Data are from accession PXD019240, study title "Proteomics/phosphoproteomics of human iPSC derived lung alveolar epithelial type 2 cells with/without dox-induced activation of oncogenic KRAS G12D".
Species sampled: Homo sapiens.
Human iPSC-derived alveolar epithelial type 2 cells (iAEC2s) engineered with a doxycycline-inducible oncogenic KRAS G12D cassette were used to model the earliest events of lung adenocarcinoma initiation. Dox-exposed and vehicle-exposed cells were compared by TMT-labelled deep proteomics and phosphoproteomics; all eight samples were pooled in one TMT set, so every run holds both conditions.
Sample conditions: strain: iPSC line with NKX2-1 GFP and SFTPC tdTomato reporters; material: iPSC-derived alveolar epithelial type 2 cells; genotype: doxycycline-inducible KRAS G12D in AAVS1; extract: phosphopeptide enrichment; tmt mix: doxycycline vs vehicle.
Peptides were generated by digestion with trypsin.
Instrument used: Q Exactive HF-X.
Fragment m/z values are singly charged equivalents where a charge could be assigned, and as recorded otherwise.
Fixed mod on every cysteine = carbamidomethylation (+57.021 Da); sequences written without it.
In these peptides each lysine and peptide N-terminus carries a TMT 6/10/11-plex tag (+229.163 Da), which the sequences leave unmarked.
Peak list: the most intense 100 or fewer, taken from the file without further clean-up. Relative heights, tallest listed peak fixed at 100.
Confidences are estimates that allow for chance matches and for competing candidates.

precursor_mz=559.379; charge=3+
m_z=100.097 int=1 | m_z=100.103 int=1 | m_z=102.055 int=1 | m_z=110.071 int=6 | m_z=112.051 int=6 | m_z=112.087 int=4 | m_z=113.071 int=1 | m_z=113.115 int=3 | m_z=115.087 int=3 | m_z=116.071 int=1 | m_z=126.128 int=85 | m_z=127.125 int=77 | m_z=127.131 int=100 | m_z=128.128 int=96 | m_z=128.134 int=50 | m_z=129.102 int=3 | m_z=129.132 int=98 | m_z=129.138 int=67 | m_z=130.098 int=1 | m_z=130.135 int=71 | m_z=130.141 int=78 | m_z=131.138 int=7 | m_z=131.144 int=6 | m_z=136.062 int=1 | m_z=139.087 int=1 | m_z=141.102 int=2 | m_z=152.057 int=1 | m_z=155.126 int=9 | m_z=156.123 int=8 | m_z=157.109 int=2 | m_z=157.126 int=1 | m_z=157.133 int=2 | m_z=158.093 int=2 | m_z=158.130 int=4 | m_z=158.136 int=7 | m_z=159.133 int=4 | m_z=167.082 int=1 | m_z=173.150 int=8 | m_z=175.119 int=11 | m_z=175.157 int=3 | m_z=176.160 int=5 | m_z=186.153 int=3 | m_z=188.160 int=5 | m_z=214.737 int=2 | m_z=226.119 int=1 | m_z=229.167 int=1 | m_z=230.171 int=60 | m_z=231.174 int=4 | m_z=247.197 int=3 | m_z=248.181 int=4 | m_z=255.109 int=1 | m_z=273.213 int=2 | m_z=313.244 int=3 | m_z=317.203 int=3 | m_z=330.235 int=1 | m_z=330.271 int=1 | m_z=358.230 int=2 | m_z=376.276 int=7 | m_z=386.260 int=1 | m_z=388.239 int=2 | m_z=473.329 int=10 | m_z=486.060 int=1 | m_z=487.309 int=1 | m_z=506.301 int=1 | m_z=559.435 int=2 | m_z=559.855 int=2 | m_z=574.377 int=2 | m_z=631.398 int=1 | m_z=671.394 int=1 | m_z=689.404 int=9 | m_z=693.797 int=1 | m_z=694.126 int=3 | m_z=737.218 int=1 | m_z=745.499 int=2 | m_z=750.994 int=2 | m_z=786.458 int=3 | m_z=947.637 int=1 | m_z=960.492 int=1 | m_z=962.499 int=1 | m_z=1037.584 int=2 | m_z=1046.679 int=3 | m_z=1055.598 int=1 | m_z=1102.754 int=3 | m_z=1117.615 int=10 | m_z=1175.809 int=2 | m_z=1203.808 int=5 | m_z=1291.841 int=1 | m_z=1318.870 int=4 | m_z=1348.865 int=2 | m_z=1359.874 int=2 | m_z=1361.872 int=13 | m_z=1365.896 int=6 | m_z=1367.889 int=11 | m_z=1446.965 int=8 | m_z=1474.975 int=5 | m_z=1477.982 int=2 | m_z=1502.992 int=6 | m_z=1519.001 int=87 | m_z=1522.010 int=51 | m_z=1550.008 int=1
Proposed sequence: SAKKTPK
Confidence: strong, 90%
Backbone bonds with an ion: 6 of 6 | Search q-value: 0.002 | Observed mass: 1675.115 Da | Residues the ladder does not order: none
Fragment annotation:
376.276 → y1
473.329 → y2
574.377 → y3
317.203 → b1
388.239 → b2
745.499 → b3
1102.754 → b4
1203.808 → b5
1175.809 → a5
230.171 → intact tag
126.128 → tag reporter
127.125 → tag reporter
127.131 → tag reporter
128.128 → tag reporter
128.134 → tag reporter
129.132 → tag reporter
129.138 → tag reporter
130.135 → tag reporter
130.141 → tag reporter
131.138 → tag reporter
131.144 → tag reporter
231.174 → intact tag M+1